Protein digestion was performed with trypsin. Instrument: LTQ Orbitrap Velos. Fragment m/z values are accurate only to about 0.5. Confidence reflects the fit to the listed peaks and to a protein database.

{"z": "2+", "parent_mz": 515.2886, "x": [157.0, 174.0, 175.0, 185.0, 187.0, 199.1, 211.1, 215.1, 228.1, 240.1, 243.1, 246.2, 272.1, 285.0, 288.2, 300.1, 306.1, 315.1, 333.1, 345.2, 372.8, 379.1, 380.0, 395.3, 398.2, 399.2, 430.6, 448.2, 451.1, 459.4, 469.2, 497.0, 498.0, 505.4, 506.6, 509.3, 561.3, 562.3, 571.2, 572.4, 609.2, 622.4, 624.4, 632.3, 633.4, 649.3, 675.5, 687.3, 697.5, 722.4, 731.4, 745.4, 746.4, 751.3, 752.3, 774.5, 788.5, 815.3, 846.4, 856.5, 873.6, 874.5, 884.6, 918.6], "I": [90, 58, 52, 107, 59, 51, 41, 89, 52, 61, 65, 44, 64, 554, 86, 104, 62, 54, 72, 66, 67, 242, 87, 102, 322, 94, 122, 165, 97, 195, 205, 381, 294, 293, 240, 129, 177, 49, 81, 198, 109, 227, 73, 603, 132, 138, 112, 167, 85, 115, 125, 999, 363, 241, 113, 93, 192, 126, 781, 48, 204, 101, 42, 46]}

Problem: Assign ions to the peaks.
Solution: 157.0 -> b1; 228.1 -> y2-18; 246.2 -> y2; 272.1 -> y5-18^2; 285.0 -> b2; 315.1 -> y3-18; 333.1 -> y3; 398.2 -> b3; 399.2 -> b3+i; 448.2 -> y4; 469.2 -> b4; 561.3 -> y5; 562.3 -> y5+i; 632.3 -> y6; 633.4 -> y6+i; 697.5 -> b6; 745.4 -> y7; 746.4 -> y7+i; 856.5 -> y8-17; 873.6 -> y8; 874.5 -> y8+i

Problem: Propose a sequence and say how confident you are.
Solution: [Carbamidomethyl]-VQIALDSAR (confidence 0.85)